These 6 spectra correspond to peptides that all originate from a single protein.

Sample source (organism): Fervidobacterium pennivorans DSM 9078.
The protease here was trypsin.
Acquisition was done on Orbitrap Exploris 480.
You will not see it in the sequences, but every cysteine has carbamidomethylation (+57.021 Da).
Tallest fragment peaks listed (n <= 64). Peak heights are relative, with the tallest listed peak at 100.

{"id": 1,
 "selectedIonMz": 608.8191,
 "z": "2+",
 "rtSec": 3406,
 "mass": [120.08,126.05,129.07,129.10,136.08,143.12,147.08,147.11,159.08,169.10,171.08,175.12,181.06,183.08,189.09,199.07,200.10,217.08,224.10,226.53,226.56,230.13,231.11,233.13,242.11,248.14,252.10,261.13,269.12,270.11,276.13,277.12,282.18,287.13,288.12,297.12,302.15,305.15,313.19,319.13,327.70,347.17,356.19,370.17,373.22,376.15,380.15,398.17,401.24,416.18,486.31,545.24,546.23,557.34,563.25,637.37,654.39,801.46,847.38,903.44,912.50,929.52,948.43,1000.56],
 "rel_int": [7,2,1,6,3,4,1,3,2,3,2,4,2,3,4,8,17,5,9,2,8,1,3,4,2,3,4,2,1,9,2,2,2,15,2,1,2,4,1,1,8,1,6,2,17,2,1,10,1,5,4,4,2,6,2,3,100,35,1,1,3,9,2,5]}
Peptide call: ESAQFPALPTR
How sure: firm, 99%
Alternative assignments: none in contention
Annotation:
654.39,y6+
801.46,y7+
373.22,y3+
200.10,int. AQ
287.13,int. SAQ
398.17,b4-H2O+
270.11,b3-H2O+
929.52,y8+
327.70,y6++
199.07,b2-H2O+
120.08,Imm-F
557.34,y5+
356.19,y3-NH3+
217.08,b2+
416.18,b4+
1000.56,y9+
189.09,a2+
175.12,y1+
486.31,y4+
545.24,b5-H2O+
169.10,int. PA
912.50,y8-NH3+
637.37,y6-NH3+
248.14,int. QF-CO
159.08,int. SA
276.13,int. QF
288.12,b3+
563.25,b5+
282.18,int. PAL
269.12,int. SAQ-H2O
347.17,int. AQF
401.24,y7++

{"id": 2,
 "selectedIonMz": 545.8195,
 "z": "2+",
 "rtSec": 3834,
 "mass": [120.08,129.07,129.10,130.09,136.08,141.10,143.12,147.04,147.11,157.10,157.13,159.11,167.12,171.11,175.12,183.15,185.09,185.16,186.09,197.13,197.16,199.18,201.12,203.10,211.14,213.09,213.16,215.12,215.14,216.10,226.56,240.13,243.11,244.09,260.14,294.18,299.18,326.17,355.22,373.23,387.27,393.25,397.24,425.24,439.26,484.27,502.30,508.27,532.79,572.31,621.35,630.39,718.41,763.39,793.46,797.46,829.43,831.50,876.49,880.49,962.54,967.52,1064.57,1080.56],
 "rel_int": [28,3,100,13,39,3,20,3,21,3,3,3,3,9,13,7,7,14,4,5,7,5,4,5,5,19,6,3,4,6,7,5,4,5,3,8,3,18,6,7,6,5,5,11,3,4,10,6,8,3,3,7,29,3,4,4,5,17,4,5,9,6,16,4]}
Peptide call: KMLPIDVFK
How sure: firm, 99%
Alternative assignments: none in contention
Annotation:
129.10,y1-H2O+
718.41,y6+
120.08,Imm-F
147.11,y1+
326.17,int. PID
831.50,y7+
130.09,y1-NH3+
425.24,int. PIDV
962.54,y8+
294.18,y2+
373.23,b3+
355.22,b3-H2O+
508.27,y4+
393.25,y3+
797.46,b7+
260.14,b2+
572.31,int. PIDVF
439.26,int. LPID

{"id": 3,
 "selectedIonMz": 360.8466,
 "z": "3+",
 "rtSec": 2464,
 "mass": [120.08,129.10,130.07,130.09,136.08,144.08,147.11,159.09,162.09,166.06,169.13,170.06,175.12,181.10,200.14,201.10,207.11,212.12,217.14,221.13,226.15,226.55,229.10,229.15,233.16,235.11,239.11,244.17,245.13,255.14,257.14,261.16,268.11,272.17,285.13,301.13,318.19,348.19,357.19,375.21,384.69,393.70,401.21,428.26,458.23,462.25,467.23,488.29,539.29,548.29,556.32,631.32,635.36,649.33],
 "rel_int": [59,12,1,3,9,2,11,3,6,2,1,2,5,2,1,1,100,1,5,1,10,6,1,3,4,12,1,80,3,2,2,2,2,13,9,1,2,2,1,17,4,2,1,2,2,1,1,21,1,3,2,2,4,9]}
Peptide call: FFHTFEPR
How sure: firm, 99%
Alternative assignments: none in contention
Annotation:
120.08,Imm-F
272.17,y2+
649.33,y5+
175.12,y1+
384.69,y6-H2O++
548.29,y4+
458.23,y7-H2O++
255.14,y2-NH3+
393.70,y6++
631.32,y5-H2O+
401.21,y3+
467.23,y7++

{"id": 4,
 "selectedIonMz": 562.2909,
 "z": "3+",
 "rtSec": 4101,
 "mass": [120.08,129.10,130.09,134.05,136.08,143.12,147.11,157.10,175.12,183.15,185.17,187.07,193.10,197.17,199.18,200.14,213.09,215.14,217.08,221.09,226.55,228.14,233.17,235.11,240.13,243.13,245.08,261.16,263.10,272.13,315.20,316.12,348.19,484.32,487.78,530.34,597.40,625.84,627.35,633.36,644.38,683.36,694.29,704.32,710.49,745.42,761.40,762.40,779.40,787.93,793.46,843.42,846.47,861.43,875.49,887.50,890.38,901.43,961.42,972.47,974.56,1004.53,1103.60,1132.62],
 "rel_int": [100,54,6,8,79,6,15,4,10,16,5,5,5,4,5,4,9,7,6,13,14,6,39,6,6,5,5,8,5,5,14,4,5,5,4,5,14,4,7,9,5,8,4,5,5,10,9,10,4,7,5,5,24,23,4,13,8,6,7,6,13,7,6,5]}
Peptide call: YGVDFEKTTNELLR
How sure: firm, 99%
Alternative assignments: none in contention
Annotation:
120.08,Imm-F
136.08,Imm-Y
129.10,int. GV-CO
846.47,y7+
974.56,y8+
221.09,b2+
745.42,y6+
175.12,y1+
761.40,y13++
683.36,y11++
627.35,y5-NH3+
215.14,int. EL-CO
1103.60,y9+
235.11,int. DF-CO
243.13,int. EL
272.13,int. GVD
644.38,y5+
263.10,int. DF
193.10,a2+
625.84,y10++
487.78,y8++
157.10,int. GV

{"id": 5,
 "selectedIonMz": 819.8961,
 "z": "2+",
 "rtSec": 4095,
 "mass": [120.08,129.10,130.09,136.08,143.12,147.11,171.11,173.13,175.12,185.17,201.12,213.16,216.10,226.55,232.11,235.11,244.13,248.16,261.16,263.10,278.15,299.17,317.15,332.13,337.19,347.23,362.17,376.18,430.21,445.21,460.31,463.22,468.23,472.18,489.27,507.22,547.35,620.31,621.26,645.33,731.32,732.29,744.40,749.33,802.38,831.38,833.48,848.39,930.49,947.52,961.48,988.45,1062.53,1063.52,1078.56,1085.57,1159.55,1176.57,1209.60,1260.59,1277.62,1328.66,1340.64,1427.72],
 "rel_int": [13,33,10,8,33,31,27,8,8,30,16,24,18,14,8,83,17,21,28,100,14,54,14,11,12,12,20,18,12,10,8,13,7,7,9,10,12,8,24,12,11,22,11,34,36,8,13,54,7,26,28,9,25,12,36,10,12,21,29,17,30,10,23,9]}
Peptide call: DFVTNTLVQNNDMK
How sure: firm, 99%
Alternative assignments: none in contention
Annotation:
263.10,b2+
235.11,a2+
848.39,y7+
749.33,y6+
129.10,y1-H2O+
147.11,y1+
1277.62,y11+
185.17,int. LV-CO
961.48,y8+
1062.53,y9+
621.26,y5+
213.16,int. LV
732.29,y6-NH3+
1176.57,y10+
362.17,b3+
216.10,int. TN
1260.59,y11-NH3+
201.12,int. VT
278.15,y2+
317.15,int. TNT
120.08,Imm-F
463.22,b4+
1159.55,y10-NH3+
731.32,y6-H2O+
507.22,y4+
130.09,y1-NH3+
445.21,b4-H2O+
831.38,y7-NH3+
173.13,int. VT-CO
Further peaks fit a co-eluting peptide: GLQMMMNTNASLVTK, 2+, precursor 819.91. Ions: b2+ 171.11, y2+ 248.16, b3+ 299.17, y3+ 347.23, b4+ 430.21, y4+ 460.31, y5+ 547.35, y8+ 833.48, y9+ 947.52, y10+ 1078.56, y11+ 1209.60, y12+ 1340.64

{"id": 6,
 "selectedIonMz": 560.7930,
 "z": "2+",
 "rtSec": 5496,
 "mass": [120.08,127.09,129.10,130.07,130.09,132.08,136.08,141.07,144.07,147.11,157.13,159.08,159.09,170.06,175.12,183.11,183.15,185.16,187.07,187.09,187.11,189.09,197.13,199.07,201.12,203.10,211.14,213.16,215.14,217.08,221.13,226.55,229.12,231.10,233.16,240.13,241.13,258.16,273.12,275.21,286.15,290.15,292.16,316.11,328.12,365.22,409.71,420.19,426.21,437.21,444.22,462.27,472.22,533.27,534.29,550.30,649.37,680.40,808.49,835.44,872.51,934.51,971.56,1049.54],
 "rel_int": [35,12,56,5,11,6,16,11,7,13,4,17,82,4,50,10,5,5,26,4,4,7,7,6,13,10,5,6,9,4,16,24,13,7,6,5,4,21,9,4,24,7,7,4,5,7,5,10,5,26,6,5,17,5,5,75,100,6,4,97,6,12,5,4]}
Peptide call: ADVWVLFDR
How sure: firm, 99%
Alternative assignments: none in contention
Annotation:
649.37,y5+
835.44,y6+
159.09,Imm-W
550.30,y4+
175.12,y1+
120.08,Imm-F
187.07,b2+
437.21,y3+
159.08,a2+
472.22,b4+
934.51,y7+
420.19,y3-NH3+
273.12,y2-NH3+
290.15,y2+
213.16,int. VL
444.22,a4+
409.71,y6-NH3++
533.27,y4-NH3+
185.16,int. VL-CO
1049.54,y8+

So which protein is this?
PDZ domain-containing protein (Ferpe_1159, H9UCL5).

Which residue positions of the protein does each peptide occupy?
KMLPIDVFK (81-89), ESAQFPALPTR (227-237), DFVTNTLVQNNDMK (268-281), YGVDFEKTTNELLR (331-344), FFHTFEPR (347-354), ADVWVLFDR (360-368).

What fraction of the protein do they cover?
A total of 65 of 472 residues (14%).